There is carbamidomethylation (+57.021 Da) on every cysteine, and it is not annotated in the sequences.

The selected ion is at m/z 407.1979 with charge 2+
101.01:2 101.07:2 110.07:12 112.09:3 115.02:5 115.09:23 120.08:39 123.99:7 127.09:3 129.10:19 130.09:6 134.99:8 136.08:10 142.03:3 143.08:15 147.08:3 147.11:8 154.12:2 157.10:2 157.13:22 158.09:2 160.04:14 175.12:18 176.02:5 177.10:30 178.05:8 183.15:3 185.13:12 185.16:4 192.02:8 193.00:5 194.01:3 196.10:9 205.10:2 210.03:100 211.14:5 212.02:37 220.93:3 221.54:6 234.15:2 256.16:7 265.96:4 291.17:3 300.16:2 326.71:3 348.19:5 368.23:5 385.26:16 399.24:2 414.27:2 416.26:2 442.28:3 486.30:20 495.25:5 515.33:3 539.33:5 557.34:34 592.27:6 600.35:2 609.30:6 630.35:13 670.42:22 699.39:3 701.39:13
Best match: GFNFGGSK (prob. 0.95)
Chemical formula: C37H52N10O11; Precursor mass error: -0.6 ppm; Share of listed intensity explained: 20%; Backbone bonds with an ion: 6 of 7; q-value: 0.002; Peptide ends: one end was not made by the enzyme
Peak assignments: 120.08 immonium F, 129.10 y1-18, 130.09 y1-17, 147.11 y1, 177.10 a2, 205.10 b2, 234.15 y2, 291.17 y3, 348.19 y4, 495.25 y5, 592.27 y6-17, 609.30 y6

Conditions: Digestion: trypsin. Instrument: Orbitrap Fusion. The peak lists were processed by MaxQuant, which moves fragments of known charge to their 1+ m/z.